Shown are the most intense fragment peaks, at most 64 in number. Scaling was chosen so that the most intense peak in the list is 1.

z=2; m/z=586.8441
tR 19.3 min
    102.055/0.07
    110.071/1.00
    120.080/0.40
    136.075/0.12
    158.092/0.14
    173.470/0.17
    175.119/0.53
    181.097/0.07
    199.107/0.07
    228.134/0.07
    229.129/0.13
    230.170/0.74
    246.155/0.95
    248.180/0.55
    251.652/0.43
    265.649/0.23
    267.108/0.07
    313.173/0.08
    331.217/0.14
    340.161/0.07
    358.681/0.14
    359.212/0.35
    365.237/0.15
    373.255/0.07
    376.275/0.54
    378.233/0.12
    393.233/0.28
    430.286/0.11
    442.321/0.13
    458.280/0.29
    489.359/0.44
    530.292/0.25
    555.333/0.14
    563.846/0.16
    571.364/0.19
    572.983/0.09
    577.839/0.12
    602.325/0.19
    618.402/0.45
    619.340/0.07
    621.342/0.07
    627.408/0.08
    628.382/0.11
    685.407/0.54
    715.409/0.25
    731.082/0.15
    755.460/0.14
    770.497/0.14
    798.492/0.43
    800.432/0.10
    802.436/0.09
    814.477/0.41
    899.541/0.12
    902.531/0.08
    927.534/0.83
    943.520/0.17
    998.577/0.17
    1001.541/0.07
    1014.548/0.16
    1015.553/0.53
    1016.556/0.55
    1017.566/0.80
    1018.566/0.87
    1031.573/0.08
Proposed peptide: (+229.16)-EVLGGLEAR
Conf.: 99%
Other contenders: n/a
Modifications: a TMT 6/10/11-plex tag on the N-terminus
Formula: C48[13C]4H90N13[15N]O16
Precursor mass error: -2.3 ppm
Bonds covered: 8 of 8
Source protein: Uncharacterized protein (CTHT_0039200, G0S3X3)
Precursor neutral mass: 1171.674 Da
Matched peaks: y(1) = 175.119, y(2) = 246.155, y(6) = 602.325, y(7) = 715.409, y(8) = 814.477, b(1) = 359.212, b(2) = 458.280, b(3) = 571.364, b(4) = 628.382, b(5) = 685.407, b(6) = 798.492, b(7) = 927.534, b(8) = 998.577, y(1)-NH3 = 158.092, y(2)-NH3 = 229.129, a(1) = 331.217, a(2) = 430.286, a(6) = 770.497, a(7) = 899.541, precursor-H2O++ = 577.839, internal LGG = 228.134, immonium E = 102.055, intact tag = 230.170

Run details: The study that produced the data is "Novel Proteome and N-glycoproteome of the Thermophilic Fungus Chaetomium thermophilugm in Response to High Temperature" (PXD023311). Sample source (organism): Thermochaetoides thermophila. The sample: strain: CGMCC 3.17990; material: mycelium; medium: CCM medium; time: 3 days growth; temperature: 30, 50 and 55 °C mixed in one TMT set; fraction: 13. Protease: trypsin. MS instrument: Q Exactive Plus | fragmentation: HCD.